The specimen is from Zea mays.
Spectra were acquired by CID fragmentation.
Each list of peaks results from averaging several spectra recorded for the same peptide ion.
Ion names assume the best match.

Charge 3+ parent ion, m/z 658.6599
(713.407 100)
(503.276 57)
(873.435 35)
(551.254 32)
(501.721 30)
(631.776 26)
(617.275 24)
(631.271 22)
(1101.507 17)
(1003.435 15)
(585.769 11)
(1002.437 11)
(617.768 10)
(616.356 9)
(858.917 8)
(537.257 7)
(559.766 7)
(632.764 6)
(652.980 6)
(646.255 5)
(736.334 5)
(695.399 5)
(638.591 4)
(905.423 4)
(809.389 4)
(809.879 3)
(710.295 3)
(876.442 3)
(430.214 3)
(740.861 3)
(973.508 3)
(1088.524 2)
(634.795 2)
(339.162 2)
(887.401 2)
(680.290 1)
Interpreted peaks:
y5: 503.28
y6 +I: 616.36
y7 +P: 713.41
y8 +C[+57.0215]: 873.44
y14++: 740.86
y15++ +H: 809.39
y16++ +V: 858.92
b8: 887.40
b9 +D: 1002.44
b9++: 501.72
b10 +V: 1101.51
b10++: 551.25
b11++ +C[+57.0215]: 631.27
b13++ +PI: 736.33
y7-H2O: 695.40
b17-H2O++: 905.42
prec-NH3+++: 652.98
b11++ M+1: 631.78
y15++ M+1: 809.88
Best candidate: AWVHHQGADVC[+57.0215]PIPGTTK
How sure: 99%
Intensity explained: 77% | Bond coverage: 9 of 17 | Residues whose order the peaks leave open: A1-W2, H5-A8, P14-K18